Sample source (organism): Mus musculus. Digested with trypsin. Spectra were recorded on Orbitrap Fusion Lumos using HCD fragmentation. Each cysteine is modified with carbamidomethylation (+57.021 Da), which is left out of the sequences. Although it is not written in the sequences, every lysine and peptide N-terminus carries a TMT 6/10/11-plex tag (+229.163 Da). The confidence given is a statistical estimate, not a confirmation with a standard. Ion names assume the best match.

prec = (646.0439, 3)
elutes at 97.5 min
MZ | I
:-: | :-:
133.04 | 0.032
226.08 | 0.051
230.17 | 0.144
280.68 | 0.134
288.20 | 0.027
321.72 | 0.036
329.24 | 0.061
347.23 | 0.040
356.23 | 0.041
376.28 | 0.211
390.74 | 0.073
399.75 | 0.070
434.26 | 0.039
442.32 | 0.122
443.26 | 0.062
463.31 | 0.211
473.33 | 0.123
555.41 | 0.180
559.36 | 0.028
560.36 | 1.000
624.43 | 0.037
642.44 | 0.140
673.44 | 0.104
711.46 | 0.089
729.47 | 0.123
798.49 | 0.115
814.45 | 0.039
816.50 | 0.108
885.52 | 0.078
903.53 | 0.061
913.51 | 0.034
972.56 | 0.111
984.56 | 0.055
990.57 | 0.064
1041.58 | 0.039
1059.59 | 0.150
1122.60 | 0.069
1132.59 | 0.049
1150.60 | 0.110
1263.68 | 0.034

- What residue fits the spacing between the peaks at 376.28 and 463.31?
  Difference 87.03, in line with serine (S) (residue mass 87.03).

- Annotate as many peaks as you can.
  y1 376.28 | y2 463.31 | y3 560.36 | y3++ 280.68 | y4 673.44 | b1 329.24 | b2 442.32 | b3 555.41 | b4 642.44 | b5 729.47 | b6 816.50 | b7 903.53 | b8 990.57 | b9 1150.60 | b10 1263.68 | b4-H2O 624.43 | b5-H2O 711.46 | b6-H2O 798.49 | b7-H2O 885.52 | b8-H2O 972.56 | b9-H2O 1132.59 | a9 1122.60 | imm(C(cam)) 133.04 | cleaved tag 230.17

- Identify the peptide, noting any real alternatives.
  VILSSSSSCLLPSK - 99%

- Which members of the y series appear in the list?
  y1, y2, y3 and y4.